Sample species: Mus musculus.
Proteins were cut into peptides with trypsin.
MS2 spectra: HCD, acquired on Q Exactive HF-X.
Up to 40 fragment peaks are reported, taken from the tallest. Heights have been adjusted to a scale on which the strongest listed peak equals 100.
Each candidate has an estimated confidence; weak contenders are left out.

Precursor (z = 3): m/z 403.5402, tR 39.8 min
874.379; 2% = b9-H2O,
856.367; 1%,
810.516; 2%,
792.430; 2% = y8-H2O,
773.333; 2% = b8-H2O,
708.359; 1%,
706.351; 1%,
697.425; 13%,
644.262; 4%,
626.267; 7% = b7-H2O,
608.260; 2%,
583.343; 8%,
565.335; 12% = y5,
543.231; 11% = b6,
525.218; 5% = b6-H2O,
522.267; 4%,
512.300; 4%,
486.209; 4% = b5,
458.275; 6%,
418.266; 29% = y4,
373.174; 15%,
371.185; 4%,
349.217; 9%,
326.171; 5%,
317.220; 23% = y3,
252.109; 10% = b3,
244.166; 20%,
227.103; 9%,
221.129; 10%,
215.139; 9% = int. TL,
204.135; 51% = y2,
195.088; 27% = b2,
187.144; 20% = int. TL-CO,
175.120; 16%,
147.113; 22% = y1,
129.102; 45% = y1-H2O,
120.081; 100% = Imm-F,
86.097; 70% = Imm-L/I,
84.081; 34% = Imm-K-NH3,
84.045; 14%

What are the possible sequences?
GHGFSGTFTLGK
Reliability: 99%

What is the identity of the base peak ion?
Peak m/z 120.081 -> Imm-F: the immonium ion of phenylalanine.

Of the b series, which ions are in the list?
b2, b3, b5 and b6.

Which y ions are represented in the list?
y1, y2, y3, y4 and y5.